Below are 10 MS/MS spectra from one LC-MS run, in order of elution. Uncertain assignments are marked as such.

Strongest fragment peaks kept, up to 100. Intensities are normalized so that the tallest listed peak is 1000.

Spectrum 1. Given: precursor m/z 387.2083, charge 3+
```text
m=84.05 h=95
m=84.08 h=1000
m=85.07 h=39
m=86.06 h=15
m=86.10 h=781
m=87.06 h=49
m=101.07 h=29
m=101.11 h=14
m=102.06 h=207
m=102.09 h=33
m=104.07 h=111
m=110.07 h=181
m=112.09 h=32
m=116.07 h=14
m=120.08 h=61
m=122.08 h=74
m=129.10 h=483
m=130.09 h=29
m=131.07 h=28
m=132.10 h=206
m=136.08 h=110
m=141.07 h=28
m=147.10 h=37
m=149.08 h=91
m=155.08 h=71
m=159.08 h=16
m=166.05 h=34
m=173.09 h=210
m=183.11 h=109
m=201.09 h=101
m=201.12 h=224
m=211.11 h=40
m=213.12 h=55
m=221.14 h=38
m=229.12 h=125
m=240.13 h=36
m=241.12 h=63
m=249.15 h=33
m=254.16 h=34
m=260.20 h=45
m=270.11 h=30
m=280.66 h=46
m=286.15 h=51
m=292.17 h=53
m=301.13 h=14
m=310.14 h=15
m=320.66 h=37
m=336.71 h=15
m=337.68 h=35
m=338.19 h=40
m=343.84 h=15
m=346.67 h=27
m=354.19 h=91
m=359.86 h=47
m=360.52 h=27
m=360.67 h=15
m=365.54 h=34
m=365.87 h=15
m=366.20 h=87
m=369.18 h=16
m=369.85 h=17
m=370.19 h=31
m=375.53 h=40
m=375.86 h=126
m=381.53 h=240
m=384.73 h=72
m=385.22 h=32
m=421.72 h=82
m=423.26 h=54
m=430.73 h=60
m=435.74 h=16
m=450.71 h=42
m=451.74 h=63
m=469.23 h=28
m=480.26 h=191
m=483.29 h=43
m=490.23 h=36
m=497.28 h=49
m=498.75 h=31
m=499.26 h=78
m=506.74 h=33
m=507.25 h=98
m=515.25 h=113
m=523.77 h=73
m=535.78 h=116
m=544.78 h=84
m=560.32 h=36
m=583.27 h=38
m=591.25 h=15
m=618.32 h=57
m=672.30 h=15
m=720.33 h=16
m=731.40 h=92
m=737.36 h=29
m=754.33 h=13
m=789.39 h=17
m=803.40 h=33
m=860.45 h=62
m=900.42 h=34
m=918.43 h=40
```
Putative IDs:
* KEVENHYKL (99%)
Modifications: none; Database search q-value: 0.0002; Order not fixed by the main ion series: K1-E2
Ions assigned:
ion	m/z
y1	132.10
y2	260.20
y3	423.26
y4	560.32
y4^2	280.66
y5^2	337.68
y6	803.40
y7^2	451.74
b6	737.36
b6^2	369.18
b7	900.42
b7^2	450.71
y8-H2O^2	507.25
b2-H2O	240.13
b2-NH3	241.12
b4-NH3	469.23
b5-NH3	583.27
b6-NH3	720.33
b6-NH3^2	360.67
a1	101.11
precursor-NH3^3	381.53
E-H2O immonium	84.05
K-NH3 immonium	84.08
L/I immonium	86.10
N immonium	87.06
E immonium	102.06
H immonium	110.07
Y immonium	136.08

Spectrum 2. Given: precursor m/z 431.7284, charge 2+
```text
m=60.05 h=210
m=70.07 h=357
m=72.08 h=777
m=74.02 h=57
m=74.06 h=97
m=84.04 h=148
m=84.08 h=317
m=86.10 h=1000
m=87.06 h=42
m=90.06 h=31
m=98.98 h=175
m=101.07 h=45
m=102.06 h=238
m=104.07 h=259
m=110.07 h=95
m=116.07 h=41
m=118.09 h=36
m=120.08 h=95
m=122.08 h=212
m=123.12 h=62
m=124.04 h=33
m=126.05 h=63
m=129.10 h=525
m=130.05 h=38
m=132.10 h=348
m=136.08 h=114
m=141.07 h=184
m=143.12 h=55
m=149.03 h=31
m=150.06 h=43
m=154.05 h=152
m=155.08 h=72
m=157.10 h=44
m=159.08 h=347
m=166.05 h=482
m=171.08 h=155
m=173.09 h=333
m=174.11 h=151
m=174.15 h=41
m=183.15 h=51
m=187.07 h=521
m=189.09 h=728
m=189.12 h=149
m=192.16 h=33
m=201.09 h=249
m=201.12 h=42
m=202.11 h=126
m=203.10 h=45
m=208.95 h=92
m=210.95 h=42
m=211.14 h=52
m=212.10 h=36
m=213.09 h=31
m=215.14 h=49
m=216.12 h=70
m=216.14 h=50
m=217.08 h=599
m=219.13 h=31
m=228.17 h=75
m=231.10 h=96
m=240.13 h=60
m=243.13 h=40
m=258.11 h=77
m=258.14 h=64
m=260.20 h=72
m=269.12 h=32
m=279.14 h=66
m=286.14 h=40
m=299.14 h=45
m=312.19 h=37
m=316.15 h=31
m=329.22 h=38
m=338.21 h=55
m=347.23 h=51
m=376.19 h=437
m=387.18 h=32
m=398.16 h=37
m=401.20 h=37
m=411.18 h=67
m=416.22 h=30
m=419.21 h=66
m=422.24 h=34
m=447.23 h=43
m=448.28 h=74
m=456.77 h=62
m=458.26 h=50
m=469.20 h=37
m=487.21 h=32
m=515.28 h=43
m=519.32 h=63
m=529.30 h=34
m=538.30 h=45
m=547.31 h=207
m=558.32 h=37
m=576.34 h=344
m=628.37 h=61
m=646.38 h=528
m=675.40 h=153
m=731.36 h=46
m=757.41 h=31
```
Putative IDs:
* SEVKTEGL (98%)
Modifications: none; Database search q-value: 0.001; Order not fixed by the main ion series: S1-E2, T5-E6
Ions assigned:
ion	m/z
y1	132.10
y2	189.12
y4	419.21
y5	547.31
y6	646.38
b2	217.08
b3	316.15
b7	731.36
y4-H2O	401.20
y5-H2O	529.30
y6-H2O	628.37
y7-H2O	757.41
a1	60.05
a2	189.09
int(VKT)	329.22
int(EVKT)	458.26
V immonium	72.08
T immonium	74.06
E-H2O immonium	84.04
K-NH3 immonium	84.08
L/I immonium	86.10
E immonium	102.06

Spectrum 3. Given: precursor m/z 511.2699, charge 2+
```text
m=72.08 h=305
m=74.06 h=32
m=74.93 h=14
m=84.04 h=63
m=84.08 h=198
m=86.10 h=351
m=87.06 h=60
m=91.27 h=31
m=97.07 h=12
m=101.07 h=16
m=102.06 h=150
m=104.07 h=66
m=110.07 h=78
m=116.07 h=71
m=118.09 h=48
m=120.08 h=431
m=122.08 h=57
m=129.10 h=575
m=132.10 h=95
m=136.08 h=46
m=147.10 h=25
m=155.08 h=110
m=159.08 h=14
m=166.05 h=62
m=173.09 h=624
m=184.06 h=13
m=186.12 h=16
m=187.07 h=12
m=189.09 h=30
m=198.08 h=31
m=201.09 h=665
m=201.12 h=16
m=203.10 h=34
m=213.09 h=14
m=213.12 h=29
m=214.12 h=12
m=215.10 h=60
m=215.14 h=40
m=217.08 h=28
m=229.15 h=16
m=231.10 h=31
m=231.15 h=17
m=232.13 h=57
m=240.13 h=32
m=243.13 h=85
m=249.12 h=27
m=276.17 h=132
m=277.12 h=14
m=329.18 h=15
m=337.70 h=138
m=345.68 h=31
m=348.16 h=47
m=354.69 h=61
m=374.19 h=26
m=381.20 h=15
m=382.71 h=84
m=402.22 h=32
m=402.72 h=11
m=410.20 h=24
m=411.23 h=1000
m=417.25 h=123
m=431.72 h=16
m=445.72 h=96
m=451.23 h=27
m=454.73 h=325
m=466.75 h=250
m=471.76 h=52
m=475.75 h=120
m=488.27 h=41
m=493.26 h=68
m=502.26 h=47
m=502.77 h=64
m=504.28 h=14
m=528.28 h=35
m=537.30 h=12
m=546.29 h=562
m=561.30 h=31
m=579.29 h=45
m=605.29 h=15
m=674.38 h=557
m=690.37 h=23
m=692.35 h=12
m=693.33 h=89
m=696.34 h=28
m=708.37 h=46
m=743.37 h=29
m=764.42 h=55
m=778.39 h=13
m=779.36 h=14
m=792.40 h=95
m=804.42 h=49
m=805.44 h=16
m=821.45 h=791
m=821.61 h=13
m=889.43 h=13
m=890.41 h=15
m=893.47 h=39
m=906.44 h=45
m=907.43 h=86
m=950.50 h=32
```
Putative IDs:
* AEFKEREL (99%)
Modifications: none; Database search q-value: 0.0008; Order not fixed by the main ion series: none
Ions assigned:
ion	m/z
y1	132.10
y3	417.25
y4	546.29
y5	674.38
y5^2	337.70
y6	821.45
y6^2	411.23
y7	950.50
y7^2	475.75
b2	201.09
b3	348.16
b5	605.29
b6^2	381.20
b7^2	445.72
y2-H2O	243.13
y4-H2O	528.28
y5-NH3^2	329.18
y6-NH3	804.42
y6-H2O^2	402.22
y6-NH3^2	402.72
y7-H2O^2	466.75
a2	173.09
precursor-H2O^2	502.26
int(EF-CO)	249.12
int(FK)	276.17
int(EF)	277.12
E-H2O immonium	84.04
K-NH3 immonium	84.08
L/I immonium	86.10
E immonium	102.06
F immonium	120.08

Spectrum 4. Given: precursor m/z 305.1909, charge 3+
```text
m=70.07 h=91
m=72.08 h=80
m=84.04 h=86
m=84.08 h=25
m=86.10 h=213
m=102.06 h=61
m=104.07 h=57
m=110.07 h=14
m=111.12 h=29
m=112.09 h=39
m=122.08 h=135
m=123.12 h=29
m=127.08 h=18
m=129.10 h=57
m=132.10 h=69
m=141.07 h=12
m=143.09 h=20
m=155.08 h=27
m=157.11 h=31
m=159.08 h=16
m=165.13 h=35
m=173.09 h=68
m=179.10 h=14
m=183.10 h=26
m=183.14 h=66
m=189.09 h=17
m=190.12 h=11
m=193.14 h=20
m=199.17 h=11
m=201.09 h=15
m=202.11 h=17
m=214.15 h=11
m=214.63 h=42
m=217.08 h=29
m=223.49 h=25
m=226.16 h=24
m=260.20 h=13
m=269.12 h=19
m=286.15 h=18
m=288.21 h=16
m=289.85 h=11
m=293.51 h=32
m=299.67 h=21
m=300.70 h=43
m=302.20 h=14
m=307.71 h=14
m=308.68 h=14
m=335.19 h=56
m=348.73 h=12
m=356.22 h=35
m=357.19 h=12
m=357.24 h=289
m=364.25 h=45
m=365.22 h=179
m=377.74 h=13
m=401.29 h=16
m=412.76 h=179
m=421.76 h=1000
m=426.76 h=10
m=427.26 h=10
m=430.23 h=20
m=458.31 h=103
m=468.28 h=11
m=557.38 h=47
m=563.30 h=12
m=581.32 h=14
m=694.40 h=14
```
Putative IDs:
* AERGVRII (60%)
* AERVRVAL (40%)
Ions assigned under the best match:
ion	m/z
y1	132.10
y3	401.29
y5	557.38
y6^2	357.24
y7^2	421.76
b2	201.09
b3	357.19
b3^2	179.10
b6^2	335.19
y6-NH3^2	348.73
y7-H2O^2	412.76
a2	173.09
int(ER)	286.15
V immonium	72.08
E-H2O immonium	84.04
L/I immonium	86.10
E immonium	102.06
R-NH3 immonium	112.09

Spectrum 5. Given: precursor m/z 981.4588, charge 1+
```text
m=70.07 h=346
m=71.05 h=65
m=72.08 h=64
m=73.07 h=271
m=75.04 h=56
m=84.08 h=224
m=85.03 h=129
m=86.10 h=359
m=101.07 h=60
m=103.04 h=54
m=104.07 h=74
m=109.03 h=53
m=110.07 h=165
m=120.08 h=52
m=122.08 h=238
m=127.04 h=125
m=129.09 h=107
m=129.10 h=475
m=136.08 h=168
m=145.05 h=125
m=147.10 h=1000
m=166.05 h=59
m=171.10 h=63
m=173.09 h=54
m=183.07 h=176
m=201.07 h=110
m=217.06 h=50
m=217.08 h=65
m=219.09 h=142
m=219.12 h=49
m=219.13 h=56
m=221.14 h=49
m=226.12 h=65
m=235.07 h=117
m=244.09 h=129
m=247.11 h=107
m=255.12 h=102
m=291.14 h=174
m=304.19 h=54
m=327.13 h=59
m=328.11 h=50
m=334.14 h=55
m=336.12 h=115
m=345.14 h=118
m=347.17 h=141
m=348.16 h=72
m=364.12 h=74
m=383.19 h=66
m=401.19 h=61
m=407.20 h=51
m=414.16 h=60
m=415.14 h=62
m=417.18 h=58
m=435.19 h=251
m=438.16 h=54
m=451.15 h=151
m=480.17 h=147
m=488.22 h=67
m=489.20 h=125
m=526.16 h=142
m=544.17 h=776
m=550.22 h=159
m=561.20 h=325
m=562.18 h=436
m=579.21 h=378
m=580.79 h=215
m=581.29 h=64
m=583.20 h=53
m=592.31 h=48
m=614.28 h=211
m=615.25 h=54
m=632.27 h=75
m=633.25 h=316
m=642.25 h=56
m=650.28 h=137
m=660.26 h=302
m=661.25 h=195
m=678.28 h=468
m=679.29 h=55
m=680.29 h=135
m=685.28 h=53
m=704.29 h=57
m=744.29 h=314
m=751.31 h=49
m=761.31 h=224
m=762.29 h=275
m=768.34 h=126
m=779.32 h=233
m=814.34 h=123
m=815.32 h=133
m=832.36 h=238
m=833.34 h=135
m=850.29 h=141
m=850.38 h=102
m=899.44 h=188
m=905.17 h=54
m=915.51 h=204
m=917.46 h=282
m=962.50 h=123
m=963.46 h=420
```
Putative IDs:
* QDTSM[+15.9949]VTAL (99%)
Modifications: oxidation on M5; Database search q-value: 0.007; Order not fixed by the main ion series: Q1-D2, S4-M5, A8-L9
Ions assigned:
ion	m/z
y3	304.19
b2	244.09
b3	345.14
b5	579.21
b6	678.28
b7	779.32
b4-H2O	414.16
b4-NH3	415.14
b5-H2O	561.20
b5-NH3	562.18
b6-CH4SO	614.28
b6-H2O	660.26
b6-NH3	661.25
b7-H2O	761.31
b7-NH3	762.29
b8-H2O	832.36
b8-NH3	833.34
a1	101.07
a6	650.28
precursor-CH4SO	917.46
int(SM[+15.9949]V)	334.14
int(TSM[+15.9949])	336.12
int(M[+15.9949]VT)	348.16
int(TSM[+15.9949]V)	435.19
int(DTSM[+15.9949])	451.15
V immonium	72.08
L/I immonium	86.10

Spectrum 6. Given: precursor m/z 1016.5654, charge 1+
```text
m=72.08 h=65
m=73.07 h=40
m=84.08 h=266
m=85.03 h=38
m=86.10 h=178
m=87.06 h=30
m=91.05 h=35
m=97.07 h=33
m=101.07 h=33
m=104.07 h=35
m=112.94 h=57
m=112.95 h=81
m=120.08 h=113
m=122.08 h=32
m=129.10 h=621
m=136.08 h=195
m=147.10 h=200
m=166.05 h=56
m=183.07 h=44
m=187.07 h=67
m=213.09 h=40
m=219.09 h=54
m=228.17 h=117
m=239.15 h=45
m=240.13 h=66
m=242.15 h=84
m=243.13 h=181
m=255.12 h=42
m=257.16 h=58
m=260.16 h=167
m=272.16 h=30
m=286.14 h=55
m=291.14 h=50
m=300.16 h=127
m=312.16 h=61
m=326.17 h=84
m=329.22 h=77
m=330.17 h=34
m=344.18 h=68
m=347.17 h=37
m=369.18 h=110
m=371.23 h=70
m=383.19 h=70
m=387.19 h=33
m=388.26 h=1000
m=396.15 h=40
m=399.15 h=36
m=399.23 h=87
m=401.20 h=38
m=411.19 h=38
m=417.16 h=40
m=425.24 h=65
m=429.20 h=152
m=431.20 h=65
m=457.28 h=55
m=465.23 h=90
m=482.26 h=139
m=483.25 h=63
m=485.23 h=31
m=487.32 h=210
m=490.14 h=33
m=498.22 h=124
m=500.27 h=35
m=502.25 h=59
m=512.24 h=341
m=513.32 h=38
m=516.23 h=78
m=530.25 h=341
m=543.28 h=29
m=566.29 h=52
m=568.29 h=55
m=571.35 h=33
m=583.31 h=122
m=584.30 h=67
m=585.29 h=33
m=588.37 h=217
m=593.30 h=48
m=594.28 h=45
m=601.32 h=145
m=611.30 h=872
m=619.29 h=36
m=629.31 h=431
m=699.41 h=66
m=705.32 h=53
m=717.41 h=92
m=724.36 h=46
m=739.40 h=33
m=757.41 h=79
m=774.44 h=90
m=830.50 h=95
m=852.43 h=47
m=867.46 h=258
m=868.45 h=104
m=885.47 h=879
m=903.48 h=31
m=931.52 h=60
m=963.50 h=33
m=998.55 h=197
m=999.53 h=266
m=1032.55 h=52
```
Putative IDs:
* GEIETVKQL (99%)
Modifications: none; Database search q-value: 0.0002; Order not fixed by the main ion series: G1-E2
Ions assigned:
ion	m/z
y2	260.16
y3	388.26
y4	487.32
y5	588.37
y6	717.41
y7	830.50
b2	187.07
b3	300.16
b4	429.20
b5	530.25
b6	629.31
b7	757.41
b8	885.47
y2-H2O	242.15
y5-NH3	571.35
b4-H2O	411.19
b5-H2O	512.24
b6-H2O	611.30
b7-H2O	739.40
b8-H2O	867.46
a3	272.16
a4	401.20
a5	502.25
a6	601.32
precursor-H2O	998.55
precursor-NH3	999.53
int(VK)	228.17
int(EI)	243.13
int(KQ)	257.16
int(ETV-H2O)	312.16
int(IET-H2O)	326.17
int(ETV)	330.17
int(IET)	344.18
int(TVKQ)	457.28
V immonium	72.08
K-NH3 immonium	84.08
L/I immonium	86.10
Q immonium	101.07

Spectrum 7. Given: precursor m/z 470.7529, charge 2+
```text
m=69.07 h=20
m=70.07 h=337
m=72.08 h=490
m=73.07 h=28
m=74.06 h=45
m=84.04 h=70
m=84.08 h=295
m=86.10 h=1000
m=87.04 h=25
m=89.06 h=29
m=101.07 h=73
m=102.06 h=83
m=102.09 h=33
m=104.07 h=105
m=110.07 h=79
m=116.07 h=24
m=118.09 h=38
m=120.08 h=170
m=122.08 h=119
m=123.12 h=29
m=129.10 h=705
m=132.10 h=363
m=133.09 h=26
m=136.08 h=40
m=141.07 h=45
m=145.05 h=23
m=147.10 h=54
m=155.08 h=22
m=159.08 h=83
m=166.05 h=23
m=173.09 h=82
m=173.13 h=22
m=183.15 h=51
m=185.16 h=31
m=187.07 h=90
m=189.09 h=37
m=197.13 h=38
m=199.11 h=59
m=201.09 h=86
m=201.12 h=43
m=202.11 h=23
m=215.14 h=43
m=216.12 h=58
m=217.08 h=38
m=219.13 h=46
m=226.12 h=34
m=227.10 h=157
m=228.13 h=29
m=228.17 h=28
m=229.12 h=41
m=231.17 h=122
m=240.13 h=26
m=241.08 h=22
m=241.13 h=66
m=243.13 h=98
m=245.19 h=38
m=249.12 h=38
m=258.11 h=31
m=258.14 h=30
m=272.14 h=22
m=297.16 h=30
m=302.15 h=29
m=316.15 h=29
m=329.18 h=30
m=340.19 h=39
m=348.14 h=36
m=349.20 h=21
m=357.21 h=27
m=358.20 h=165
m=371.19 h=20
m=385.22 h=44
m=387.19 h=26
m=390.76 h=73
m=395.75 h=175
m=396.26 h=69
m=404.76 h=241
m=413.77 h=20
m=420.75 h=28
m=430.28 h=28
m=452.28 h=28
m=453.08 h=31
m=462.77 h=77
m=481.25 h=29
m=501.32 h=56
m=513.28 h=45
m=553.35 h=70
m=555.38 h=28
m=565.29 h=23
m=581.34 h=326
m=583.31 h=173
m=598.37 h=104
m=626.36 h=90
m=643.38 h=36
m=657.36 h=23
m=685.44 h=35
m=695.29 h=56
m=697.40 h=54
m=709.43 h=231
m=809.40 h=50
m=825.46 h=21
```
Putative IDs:
* KEEPVPEL (80%)
Ions assigned:
ion	m/z
y1	132.10
y3	358.20
b2	258.14
b3	387.19
b5	583.31
b7	809.40
y2-H2O	243.13
y3-H2O	340.19
b2-H2O	240.13
b5-H2O	565.29
P immonium	70.07
V immonium	72.08
E-H2O immonium	84.04
K-NH3 immonium	84.08
L/I immonium	86.10
E immonium	102.06

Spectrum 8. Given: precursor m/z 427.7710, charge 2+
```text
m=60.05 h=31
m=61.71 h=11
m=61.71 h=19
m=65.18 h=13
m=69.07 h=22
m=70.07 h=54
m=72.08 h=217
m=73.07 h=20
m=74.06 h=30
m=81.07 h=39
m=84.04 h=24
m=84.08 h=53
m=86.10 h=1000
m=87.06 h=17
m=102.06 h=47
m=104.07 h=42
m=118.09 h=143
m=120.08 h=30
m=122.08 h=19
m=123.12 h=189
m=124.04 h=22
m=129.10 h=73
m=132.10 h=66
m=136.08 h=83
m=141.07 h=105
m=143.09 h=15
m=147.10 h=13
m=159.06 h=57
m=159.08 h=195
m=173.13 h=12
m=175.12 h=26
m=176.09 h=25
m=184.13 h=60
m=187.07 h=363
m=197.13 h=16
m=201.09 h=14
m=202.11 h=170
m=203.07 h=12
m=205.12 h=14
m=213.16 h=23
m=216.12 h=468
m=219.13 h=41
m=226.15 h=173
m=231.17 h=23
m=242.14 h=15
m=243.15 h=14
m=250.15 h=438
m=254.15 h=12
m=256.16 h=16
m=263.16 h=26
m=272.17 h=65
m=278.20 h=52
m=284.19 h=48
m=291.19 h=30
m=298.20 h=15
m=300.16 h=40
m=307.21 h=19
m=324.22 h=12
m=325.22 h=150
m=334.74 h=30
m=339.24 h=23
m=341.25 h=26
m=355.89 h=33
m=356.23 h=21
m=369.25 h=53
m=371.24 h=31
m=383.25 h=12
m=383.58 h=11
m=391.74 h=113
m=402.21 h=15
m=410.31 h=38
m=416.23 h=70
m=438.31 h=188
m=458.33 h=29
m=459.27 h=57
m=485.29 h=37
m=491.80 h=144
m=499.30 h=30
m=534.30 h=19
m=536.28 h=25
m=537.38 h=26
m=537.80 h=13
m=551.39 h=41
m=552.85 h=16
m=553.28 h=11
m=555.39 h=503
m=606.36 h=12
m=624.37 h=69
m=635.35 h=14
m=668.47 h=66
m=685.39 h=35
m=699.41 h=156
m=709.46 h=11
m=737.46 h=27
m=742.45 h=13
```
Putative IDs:
* GEIPKVLV (98%)
Modifications: none; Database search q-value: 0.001; Order not fixed by the main ion series: G1-E2, K5-V6
Ions assigned:
ion	m/z
y1	118.09
y2	231.17
y4	458.33
y5	555.39
y5^2	278.20
y6	668.47
y6^2	334.74
b2	187.07
b3	300.16
b6	624.37
b7	737.46
y2-H2O	213.16
b5-H2O^2	254.15
b6-H2O	606.36
a2	159.08
a7	709.46
int(PK)	226.15
int(PKV)	325.22
int(IPK)	339.24
int(IPKV)	438.31
P immonium	70.07
V immonium	72.08
E-H2O immonium	84.04
K-NH3 immonium	84.08
L/I immonium	86.10
E immonium	102.06

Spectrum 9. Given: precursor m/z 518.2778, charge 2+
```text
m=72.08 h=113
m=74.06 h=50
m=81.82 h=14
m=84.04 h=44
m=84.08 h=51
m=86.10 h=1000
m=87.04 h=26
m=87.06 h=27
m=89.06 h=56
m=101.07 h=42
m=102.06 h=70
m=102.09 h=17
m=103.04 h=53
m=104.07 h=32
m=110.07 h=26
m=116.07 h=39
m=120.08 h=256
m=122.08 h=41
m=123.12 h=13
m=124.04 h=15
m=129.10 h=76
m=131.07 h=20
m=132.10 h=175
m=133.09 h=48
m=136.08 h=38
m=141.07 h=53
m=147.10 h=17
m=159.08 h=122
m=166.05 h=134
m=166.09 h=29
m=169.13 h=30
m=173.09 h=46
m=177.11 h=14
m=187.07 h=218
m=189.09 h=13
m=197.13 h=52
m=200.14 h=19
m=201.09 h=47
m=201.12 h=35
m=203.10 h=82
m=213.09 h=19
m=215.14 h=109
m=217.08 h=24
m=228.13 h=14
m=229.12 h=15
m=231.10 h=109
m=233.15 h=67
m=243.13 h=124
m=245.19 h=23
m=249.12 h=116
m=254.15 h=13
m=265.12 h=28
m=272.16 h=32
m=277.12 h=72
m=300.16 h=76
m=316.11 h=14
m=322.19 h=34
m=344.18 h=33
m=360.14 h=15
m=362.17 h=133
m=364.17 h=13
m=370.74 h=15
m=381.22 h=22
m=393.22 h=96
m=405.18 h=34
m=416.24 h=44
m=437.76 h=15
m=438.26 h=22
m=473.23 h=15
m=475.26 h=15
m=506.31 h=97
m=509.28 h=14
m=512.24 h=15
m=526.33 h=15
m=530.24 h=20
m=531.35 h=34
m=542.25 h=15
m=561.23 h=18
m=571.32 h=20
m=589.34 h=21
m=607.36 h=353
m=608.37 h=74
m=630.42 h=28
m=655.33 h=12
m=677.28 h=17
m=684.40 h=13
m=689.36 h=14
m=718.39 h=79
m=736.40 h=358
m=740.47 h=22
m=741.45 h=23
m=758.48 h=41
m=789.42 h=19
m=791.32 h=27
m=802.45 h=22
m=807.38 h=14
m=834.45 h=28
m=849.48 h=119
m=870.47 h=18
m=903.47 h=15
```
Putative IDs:
* GEIETIARF (99%)
Modifications: none; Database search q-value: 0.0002; Order not fixed by the main ion series: G1-E2
Ions assigned:
ion	m/z
y1	166.09
y2	322.19
y3	393.22
y4	506.31
y5	607.36
y6	736.40
y7	849.48
b2	187.07
b3	300.16
b5	530.24
b8	870.47
y5-H2O	589.34
y6-H2O	718.39
y7-H2O^2	416.24
b5-H2O	512.24
a2	159.08
a3	272.16
precursor-H2O^2	509.28
int(TI-H2O)	197.13
int(ET-CO)	203.10
int(ET-H2O)	213.09
int(TI)	215.14
int(ET)	231.10
int(EI)	243.13
int(IET)	344.18
int(EIET)	473.23
T immonium	74.06
E-H2O immonium	84.04
L/I immonium	86.10
E immonium	102.06
F immonium	120.08

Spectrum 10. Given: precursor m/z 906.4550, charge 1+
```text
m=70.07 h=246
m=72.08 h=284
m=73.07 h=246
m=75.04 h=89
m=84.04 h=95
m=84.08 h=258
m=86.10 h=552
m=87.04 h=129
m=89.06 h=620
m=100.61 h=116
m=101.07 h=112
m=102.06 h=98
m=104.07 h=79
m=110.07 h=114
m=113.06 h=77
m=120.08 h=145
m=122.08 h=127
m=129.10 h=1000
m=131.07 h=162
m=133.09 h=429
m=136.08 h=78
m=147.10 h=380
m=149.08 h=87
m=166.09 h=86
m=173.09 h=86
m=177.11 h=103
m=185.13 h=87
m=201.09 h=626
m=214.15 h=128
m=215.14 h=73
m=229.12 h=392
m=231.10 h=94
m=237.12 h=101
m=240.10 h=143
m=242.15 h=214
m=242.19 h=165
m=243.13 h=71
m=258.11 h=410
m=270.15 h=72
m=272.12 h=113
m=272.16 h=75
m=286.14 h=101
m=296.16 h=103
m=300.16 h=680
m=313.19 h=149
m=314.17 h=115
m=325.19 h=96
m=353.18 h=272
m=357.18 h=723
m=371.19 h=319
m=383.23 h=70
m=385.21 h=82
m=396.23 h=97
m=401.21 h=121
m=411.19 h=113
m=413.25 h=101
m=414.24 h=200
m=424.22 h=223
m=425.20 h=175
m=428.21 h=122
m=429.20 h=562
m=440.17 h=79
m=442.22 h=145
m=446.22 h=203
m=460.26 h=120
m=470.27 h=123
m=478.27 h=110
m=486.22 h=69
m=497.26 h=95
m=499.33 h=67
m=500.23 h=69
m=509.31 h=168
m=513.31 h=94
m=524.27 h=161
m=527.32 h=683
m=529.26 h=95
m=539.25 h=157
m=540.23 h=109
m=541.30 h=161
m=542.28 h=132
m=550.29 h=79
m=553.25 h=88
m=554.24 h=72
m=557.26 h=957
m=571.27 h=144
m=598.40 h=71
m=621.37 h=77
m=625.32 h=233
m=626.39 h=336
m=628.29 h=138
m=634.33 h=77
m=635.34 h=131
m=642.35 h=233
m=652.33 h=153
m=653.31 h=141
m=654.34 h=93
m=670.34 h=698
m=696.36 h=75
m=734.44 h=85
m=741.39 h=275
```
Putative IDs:
* AEVEQIAF (45%)
* AEVEQLAF (45%)
* VEAEQLFA (10%)
Ions assigned under the best match:
ion	m/z
y1	166.09
y2	237.12
b2	201.09
b3	300.16
b4	429.20
b5	557.26
b6	670.34
y4-H2O	460.26
b4-H2O	411.19
b5-H2O	539.25
b5-NH3	540.23
b6-H2O	652.33
b6-NH3	653.31
a2	173.09
a3	272.16
a4	401.21
a5	529.26
a6	642.35
int(QIA)	313.19
int(EQI-H2O)	353.18
int(VEQ)	357.18
int(EQI)	371.19
int(EVEQ)	486.22
V immonium	72.08
E-H2O immonium	84.04
L/I immonium	86.10
Q immonium	101.07
E immonium	102.06
F immonium	120.08

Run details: Sampled organism(s): Homo sapiens. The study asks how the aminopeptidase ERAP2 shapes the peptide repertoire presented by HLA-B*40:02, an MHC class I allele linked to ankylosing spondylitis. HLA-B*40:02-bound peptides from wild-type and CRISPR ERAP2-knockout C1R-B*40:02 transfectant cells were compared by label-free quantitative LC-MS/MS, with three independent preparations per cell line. Conditions of this sample: strain: HMy2.C1R transfected with HLA-B*40:02; material: B lymphoblastoid cells; extract: HLA class I-bound peptides (W6/32 immunoaffinity, acid elution). The samples were not digested with a protease. Measured on Q Exactive (HCD).